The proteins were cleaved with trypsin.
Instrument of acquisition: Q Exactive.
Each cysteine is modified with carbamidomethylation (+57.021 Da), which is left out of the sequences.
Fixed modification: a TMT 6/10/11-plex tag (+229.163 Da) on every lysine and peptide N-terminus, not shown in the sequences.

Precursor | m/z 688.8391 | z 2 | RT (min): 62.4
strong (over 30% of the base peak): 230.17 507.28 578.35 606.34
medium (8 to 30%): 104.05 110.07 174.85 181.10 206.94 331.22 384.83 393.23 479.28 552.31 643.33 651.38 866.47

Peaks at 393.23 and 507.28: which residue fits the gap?
A residue mass of 114.04, that of asparagine (N), matches the observed gap of 114.05.

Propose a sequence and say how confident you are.
YNVPYPTMY
Reliability: 95%

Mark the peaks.
393.23 (b(1) +Y) | 507.28 (b(2) +N) | 606.34 (b(3) +V) | 866.47 (b(5) +PY) | 479.28 (a(2)) | 578.35 (a(3)) | 104.05 (immonium M) | 230.17 (tag ion)

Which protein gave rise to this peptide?
Glutathione S-transferase 3, mitochondrial (mgst3a, Q7ZUH8), residues 36 to 44.

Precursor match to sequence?
The calculated m/z equals 688.8415; accordingly, the error equals -3.5 ppm.

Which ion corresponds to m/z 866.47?
The signal at m/z 866.47 is annotated b(5): the first 5 residues (YNVPY), charge 1+.

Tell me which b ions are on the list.
b1, b2, b3 and b5.